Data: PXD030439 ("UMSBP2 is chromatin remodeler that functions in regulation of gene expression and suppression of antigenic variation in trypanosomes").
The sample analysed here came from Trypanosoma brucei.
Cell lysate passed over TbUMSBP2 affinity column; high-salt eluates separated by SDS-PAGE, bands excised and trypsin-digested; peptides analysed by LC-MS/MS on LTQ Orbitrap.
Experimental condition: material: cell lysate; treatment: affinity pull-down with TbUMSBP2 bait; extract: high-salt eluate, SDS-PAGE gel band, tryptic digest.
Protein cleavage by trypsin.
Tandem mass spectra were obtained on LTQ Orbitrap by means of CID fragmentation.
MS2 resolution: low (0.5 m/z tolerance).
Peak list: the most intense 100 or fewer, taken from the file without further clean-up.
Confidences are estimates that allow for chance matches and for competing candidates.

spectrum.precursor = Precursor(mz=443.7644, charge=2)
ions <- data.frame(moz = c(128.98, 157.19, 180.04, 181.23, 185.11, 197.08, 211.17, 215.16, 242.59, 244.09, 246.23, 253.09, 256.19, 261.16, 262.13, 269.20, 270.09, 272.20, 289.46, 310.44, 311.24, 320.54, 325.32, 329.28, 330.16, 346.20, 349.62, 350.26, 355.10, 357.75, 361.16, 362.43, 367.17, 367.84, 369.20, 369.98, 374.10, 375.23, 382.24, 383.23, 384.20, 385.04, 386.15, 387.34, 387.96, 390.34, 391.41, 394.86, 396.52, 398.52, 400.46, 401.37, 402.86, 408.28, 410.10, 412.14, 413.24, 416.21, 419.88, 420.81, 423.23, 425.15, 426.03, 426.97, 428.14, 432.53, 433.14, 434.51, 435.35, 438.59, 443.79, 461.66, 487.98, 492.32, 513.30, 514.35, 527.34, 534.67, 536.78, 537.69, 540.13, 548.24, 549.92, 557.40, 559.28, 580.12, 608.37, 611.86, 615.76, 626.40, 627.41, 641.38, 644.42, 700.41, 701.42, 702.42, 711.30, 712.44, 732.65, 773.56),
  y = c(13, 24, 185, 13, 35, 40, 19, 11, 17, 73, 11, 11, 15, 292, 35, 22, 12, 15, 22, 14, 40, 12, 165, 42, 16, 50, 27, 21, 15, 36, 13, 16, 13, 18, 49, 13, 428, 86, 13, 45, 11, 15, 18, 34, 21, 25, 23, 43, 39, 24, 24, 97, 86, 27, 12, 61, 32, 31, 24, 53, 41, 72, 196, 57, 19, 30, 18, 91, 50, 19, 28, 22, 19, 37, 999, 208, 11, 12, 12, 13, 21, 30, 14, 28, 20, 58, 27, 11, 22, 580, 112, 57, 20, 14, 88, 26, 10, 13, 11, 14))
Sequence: LM(ox)IPGLAR
Match probability: 99%
Theoretical neutral mass: 885.5106 Da
Precursor mass error: +4.1 ppm
Explained intensity: 49%
Bonds covered: 4 of 7
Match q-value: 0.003
From protein: Centromere/microtubule binding protein cbf5, putative (Tb10.100.0060, Q38CM1)
Order not fixed by the main ion series: L1-M2, G5-L6, A7-R8
Labelled peaks: 416.21 [y4] | 513.30 [y5] | 626.40 [y6] | 261.16 [b2] | 374.10 [b3] | 641.38 [b6] | 346.20 [a3] | 375.23 [b3 iso1] | 514.35 [y5 iso1] | 627.41 [y6 iso1]